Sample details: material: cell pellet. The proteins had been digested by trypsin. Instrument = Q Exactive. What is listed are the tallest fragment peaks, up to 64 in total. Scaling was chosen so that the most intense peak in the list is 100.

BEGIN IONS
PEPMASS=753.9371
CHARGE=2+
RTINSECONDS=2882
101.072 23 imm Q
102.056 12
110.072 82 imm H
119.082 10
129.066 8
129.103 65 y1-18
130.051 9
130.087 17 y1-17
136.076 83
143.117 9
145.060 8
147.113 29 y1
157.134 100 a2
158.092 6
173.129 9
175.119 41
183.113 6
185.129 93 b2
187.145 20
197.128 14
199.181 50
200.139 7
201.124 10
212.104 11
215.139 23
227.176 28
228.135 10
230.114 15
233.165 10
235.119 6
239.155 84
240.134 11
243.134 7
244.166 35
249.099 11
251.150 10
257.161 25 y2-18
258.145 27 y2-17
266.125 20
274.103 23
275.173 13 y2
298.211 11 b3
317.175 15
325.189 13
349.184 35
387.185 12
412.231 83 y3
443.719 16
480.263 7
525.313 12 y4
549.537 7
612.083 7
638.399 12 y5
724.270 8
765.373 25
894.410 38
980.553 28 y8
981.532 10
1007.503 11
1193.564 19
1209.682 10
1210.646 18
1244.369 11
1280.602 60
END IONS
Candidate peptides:
- ALITQNIDLLHQK (confidence 0.99)
Mods: none
Molecular formula: C67H115N19O20
Calculated mass: 1505.8566 Da
Precursor mass error: +2.0 ppm
Observed mass: 1505.860 Da
Probably mixed in: ILSGEIETLSDSSR (2+, m/z 753.89): 175.119 (y1), 227.176 (b2), 349.184 (y3), 765.373 (y7), 1007.503 (y9), 1193.564 (y11), 1280.602 (y12)